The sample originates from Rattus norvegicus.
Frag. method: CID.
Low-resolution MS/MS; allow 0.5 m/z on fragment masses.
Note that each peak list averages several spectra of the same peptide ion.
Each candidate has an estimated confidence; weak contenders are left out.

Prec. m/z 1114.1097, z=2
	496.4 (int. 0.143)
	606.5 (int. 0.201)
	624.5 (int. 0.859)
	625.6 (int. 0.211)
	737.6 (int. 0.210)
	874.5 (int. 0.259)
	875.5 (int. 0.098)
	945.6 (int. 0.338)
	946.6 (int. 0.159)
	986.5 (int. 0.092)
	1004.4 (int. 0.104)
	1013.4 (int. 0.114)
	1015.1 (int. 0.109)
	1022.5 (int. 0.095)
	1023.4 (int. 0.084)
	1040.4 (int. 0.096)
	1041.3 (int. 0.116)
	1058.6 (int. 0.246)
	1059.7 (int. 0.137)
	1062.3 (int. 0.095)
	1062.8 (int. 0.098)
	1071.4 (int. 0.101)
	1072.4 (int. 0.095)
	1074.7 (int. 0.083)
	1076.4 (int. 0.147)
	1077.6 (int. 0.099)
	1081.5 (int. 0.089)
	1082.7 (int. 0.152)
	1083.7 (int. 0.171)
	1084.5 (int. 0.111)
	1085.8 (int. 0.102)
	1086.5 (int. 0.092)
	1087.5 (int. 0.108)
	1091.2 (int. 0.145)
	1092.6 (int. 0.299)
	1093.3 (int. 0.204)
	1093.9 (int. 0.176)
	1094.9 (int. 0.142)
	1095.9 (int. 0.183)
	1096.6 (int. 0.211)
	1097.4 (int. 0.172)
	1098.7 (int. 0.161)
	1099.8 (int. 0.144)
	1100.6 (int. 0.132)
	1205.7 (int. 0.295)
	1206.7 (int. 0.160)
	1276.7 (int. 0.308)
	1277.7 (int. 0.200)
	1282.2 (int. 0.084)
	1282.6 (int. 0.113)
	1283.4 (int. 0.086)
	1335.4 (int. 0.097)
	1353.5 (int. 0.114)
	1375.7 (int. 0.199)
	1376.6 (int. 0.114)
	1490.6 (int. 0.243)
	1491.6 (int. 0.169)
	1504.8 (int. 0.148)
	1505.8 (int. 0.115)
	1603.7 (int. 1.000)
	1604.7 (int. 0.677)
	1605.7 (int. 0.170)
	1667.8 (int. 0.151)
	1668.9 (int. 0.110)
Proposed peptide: TTSQAAYEVAFLAHLPPLGLK, probability 99%
Modified residues: none
Backbone bonds with an ion: 10 of 20
Taxon: Rattus norvegicus
Interpreted peaks:
	496.4 (int. 0.143) <unknown>
	606.5 (int. 0.201) <unknown>
	624.5 (int. 0.859) <y6>
	625.6 (int. 0.211) <y6 M+1>
	737.6 (int. 0.210) <y7>
	874.5 (int. 0.259) <y8>
	875.5 (int. 0.098) <y8 M+1>
	945.6 (int. 0.338) <y9>
	946.6 (int. 0.159) <y9 M+1>
	986.5 (int. 0.092) <unknown>
	1004.4 (int. 0.104) <b10-H2O>
	1013.4 (int. 0.114) <unknown>
	1015.1 (int. 0.109) <unknown>
	1022.5 (int. 0.095) <b10>
	1023.4 (int. 0.084) <unknown>
	1040.4 (int. 0.096) <unknown>
	1041.3 (int. 0.116) <unknown>
	1058.6 (int. 0.246) <y10>
	1059.7 (int. 0.137) <y10 M+1>
	1062.3 (int. 0.095) <unknown>
	1062.8 (int. 0.098) <unknown>
	1071.4 (int. 0.101) <unknown>
	1072.4 (int. 0.095) <unknown>
	1074.7 (int. 0.083) <unknown>
	1076.4 (int. 0.147) <unknown>
	1077.6 (int. 0.099) <unknown>
	1081.5 (int. 0.089) <unknown>
	1082.7 (int. 0.152) <unknown>
	1083.7 (int. 0.171) <unknown>
	1084.5 (int. 0.111) <unknown>
	1085.8 (int. 0.102) <unknown>
	1086.5 (int. 0.092) <unknown>
	1087.5 (int. 0.108) <unknown>
	1091.2 (int. 0.145) <unknown>
	1092.6 (int. 0.299) <unknown>
	1093.3 (int. 0.204) <unknown>
	1093.9 (int. 0.176) <unknown>
	1094.9 (int. 0.142) <unknown>
	1095.9 (int. 0.183) <unknown>
	1096.6 (int. 0.211) <unknown>
	1097.4 (int. 0.172) <unknown>
	1098.7 (int. 0.161) <unknown>
	1099.8 (int. 0.144) <unknown>
	1100.6 (int. 0.132) <unknown>
	1205.7 (int. 0.295) <y11>
	1206.7 (int. 0.160) <y11 M+1>
	1276.7 (int. 0.308) <y12>
	1277.7 (int. 0.200) <y12 M+1>
	1282.2 (int. 0.084) <unknown>
	1282.6 (int. 0.113) <b12>
	1283.4 (int. 0.086) <b12 M+1>
	1335.4 (int. 0.097) <unknown>
	1353.5 (int. 0.114) <b13>
	1375.7 (int. 0.199) <y13>
	1376.6 (int. 0.114) <y13 M+1>
	1490.6 (int. 0.243) <b14>
	1491.6 (int. 0.169) <b14 M+1>
	1504.8 (int. 0.148) <y14>
	1505.8 (int. 0.115) <y14 M+1>
	1603.7 (int. 1.000) <b15>
	1604.7 (int. 0.677) <b15 M+1>
	1605.7 (int. 0.170) <unknown>
	1667.8 (int. 0.151) <y15>
	1668.9 (int. 0.110) <y15 M+1>